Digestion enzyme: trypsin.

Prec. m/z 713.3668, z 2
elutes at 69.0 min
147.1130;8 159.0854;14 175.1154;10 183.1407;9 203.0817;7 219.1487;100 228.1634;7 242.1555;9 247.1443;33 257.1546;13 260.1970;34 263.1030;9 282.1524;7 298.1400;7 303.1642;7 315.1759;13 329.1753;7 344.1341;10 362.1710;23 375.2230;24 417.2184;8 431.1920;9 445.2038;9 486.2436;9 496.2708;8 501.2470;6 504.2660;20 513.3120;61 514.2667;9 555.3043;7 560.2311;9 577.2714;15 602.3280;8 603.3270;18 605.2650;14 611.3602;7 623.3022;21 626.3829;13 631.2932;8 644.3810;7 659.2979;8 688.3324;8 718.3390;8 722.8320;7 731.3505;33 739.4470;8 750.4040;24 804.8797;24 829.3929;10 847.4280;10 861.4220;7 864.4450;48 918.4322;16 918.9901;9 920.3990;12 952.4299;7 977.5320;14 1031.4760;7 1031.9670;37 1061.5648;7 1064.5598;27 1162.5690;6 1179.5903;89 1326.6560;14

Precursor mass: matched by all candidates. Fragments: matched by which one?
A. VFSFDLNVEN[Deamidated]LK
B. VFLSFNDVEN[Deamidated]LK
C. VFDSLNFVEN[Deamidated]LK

C, which is VFDSLNFVEN[Deamidated]LK. The b and y ion matches total 8 for A, 8 for B and 12 for C.

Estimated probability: 99%
Peak assignments: y1 +K 147.1130, y2 +L 260.1970, y3 +N[Deamidated] 375.2230, y4 +E 504.2660, y6 +FV 750.4040, y7 +N 864.4450, y8 +L 977.5320, y9 +S 1064.5598, y10 +D 1179.5903, y11 +F 1326.6560, b2 +VF 247.1443, b3 +D 362.1710, y10-NH3 1162.5690, b4-H2O 431.1920, b6-NH3 659.2979, a2 219.1487, int FD 263.1030